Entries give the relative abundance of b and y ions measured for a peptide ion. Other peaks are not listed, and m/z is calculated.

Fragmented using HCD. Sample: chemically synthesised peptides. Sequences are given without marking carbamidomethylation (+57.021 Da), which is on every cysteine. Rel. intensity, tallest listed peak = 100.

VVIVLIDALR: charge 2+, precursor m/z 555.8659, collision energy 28
175.119	6	y1
199.144	67	b2
312.228	43	b3
350.721	2	y6++
359.240	8	y3
400.255	2	y7++
411.297	21	b4
456.797	9	y8++
474.267	21	y4
524.381	6	b5
587.351	49	y5
637.465	1	b6
700.435	100	y6
799.504	69	y7
912.588	75	y8
1011.656	2	y9

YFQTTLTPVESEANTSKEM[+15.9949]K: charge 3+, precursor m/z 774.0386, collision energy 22
212.099	1	y3++
294.148	1	y2
311.139	35	b2
439.198	26	b3
540.245	12	b4
570.764	1	y10++
641.293	8	b5
733.346	37	y13++
754.377	7	b6
783.869	58	y14++
840.411	61	y15++
853.408	2	y7
855.425	3	b7
890.935	46	y16++
924.445	3	y8
941.459	100	y17++
1005.488	65	y18++
1079.023	3	y19++
1140.520	2	y10
1465.684	4	y13

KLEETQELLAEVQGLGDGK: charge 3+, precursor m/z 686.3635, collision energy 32
147.113	9	y1
204.134	48	y2
242.186	4	b2
319.161	14	y3
337.677	3	y7++
365.193	4	b6++
371.229	6	b3
376.183	45	y4
387.211	4	y8++
429.714	25	b7++
486.256	17	b8++
487.251	2	y10++
489.267	15	y5
500.271	10	b4
542.798	13	b9++
543.793	2	y11++
546.288	100	y6
578.316	9	b10++
600.335	2	y12++
601.319	10	b5
642.838	2	b11++
674.347	42	y7
729.378	20	b6
773.415	58	y8
784.912	3	b14++
858.420	99	b7
902.458	51	y9
908.452	2	y17++
927.478	2	b17++
971.504	91	b8
973.495	84	y10
1084.589	28	b9
1086.579	24	y11
1155.626	17	b10
1284.668	19	b11
1383.737	2	b12

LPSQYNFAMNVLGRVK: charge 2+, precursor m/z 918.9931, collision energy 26
147.113	4	y1
211.144	4	b2
426.235	6	b4
459.304	25	y4
572.388	16	y5
589.298	5	b5
671.456	4	y6
703.341	11	b6
770.409	5	y13++
785.499	12	y7
796.406	15	b14++
813.925	36	y14++
845.940	38	b15++
850.409	5	b7
862.451	100	y15++
916.540	15	y8
987.577	22	y9
1134.645	18	y10
1248.688	21	y11
1265.598	6	b11
1378.682	4	b12
1411.751	16	y12
1626.842	6	y14

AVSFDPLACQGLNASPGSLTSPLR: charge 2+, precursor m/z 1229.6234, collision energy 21
175.119	13	y1
385.256	22	y3
472.288	22	y4
520.240	11	b5
573.336	15	y5
686.420	11	y6
730.377	16	b7
801.414	23	b8
927.526	100	y9
961.445	15	b9
970.007	87	y19++
1014.558	49	y10
1027.520	21	y20++
1085.595	13	y11
1089.503	17	b10
1144.571	20	y22++
1199.638	33	y12
1259.609	16	b12
1369.743	29	y14
1444.689	15	b14
1497.802	12	y15
1531.721	30	b15
1657.833	26	y16
1728.870	15	y17

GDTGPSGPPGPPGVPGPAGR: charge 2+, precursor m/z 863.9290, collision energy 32
175.119	3	y1
232.140	4	y2
274.103	1	b3
331.125	2	b4
400.230	5	y4
428.178	1	b5
452.754	9	y10++
457.252	5	y5
481.264	1	y11++
515.210	2	b6
529.791	6	y12++
554.305	100	y6
572.231	7	b7
578.317	92	y13++
606.828	11	y14++
650.344	1	y15++
653.373	4	y7
669.284	3	b8
698.870	14	y16++
710.394	3	y8
727.381	8	y17++
766.337	1	b9
777.905	2	y18++
807.447	12	y9
823.358	4	b10
904.500	28	y10
920.411	1	b11
961.521	14	y11
1058.574	38	y12
1074.485	2	b13
1155.627	40	y13
1173.553	9	b14
1212.648	17	y14
1270.606	1	b15
1299.680	6	y15
1396.733	4	y16
1453.755	1	y17